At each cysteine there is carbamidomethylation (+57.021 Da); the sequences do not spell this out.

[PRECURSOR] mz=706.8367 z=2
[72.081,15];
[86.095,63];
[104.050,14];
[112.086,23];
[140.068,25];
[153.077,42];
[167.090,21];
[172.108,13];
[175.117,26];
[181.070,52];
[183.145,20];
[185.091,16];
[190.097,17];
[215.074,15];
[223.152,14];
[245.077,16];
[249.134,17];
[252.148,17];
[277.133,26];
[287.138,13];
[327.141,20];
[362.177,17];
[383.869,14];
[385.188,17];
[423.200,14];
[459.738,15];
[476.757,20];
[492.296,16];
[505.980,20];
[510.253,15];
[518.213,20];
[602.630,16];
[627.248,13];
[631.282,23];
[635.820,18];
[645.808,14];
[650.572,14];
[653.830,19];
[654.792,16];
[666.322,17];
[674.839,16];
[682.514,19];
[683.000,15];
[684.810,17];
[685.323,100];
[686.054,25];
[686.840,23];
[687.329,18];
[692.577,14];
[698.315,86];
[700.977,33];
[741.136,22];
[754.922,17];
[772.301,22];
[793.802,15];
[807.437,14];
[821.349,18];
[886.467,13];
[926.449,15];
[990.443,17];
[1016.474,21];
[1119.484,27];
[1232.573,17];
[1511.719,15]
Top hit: [Carbamyl]-HIEM[Oxidation]GMYGIFR
Est. probability: 0.55
Could also be: [Carbamyl]-HIEMGM[Oxidation]YGIFR, 0.35
Positional isomers that this scan does not fully resolve.
From protein: Membrane protein (aniA, I3R6M2) | Location: 194-204 | Protein's organism: Haloferax mediterranei | Measured neutral mass: 1411.659 Da
Ion assignments for the first candidate: 86.095 -> immonium L/I; 181.070 -> b1; 153.077 -> a1; 1119.484 -> y9; 175.117 -> y1; 112.086 -> immonium R-NH3; 990.443 -> y8; 1232.573 -> y10; 385.188 -> y6-NH3^2; 926.449 -> y8-CH4SO; 104.050 -> immonium M; 627.248 -> b5

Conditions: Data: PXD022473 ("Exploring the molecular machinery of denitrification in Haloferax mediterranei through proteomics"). Sample: Haloferax mediterranei ATCC 33500. Membrane pellet solubilised with Triton X-100, enriched by DEAE-Sepharose then Q-Sepharose; TCA precipitation, reduction, alkylation, trypsin in-solution digestion, C18 desalting; Agilent 1290 LC with AdvanceBio peptide mapping column, 6550 QTOF, positive ESI, Auto MS/MS top 20. Conditions of this sample: strain: R-4 (ATCC 33500); material: membrane fraction (detergent micelles); genotype: wild type; treatment: anaerobic with 50 mM nitrate (denitrifying); time: 6 days anaerobic incubation; medium: 20% salt water with 0.5% yeast extract; extract: Triton X-100 solubilised membrane proteins; method: reversed-phase peptide LC, positive ESI QTOF, Auto MS/MS. The digestion used trypsin. Note that fragmentation was by CID.